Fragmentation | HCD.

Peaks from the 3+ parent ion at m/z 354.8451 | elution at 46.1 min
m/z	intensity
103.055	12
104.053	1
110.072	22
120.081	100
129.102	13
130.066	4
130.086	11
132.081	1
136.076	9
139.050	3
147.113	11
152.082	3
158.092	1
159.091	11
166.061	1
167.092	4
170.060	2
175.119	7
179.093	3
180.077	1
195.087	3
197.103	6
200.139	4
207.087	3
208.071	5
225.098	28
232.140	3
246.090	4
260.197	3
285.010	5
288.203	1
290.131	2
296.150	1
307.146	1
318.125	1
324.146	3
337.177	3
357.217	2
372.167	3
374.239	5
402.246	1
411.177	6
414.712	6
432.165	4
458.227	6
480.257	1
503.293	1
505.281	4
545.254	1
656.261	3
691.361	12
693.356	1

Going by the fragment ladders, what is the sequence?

The precursor sits at m/z 354.8451 with charge 3+, so the neutral mass is 1061.513 Da.

The y-ion series, read from the C-terminus, with a start of 19.018 (water plus a proton):
y1 147.113: +128.095 = K
y2 260.197: +113.084 = L/I
y3 374.239: +114.042 = N
y4 505.281: +131.042 = M
y5 691.361: +186.080 = W
Delta (MH+ - last y): 371.16 = a gap that this step does not resolve

The steps fix [371.16 Da]WMNLK, where a mass stands for residues that they leave open. L = Leu or Ile.

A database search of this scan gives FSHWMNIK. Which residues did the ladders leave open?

371.16 Da is FSH, whose residues add up to 371.159.
The peptide's calculated mass is 1061.512 Da.

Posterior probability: 0.99
Fragment annotation:
104.053  immonium M
110.072  immonium H
120.081  immonium F
129.102  y1-H2O
130.086  y1-NH3
147.113  y1
159.091  immonium W
197.103  int SH-CO
207.087  int SH-H2O
225.098  int SH
246.090  int MN
260.197  y2
290.131  int WM-CO
296.150  int HW-CO
318.125  int WM
324.146  int HW
357.217  y3-NH3
372.167  b3
374.239  y3
411.177  int SHW
414.712  y6++
458.227  y7++
505.281  y4
545.254  int WMNI
691.361  y5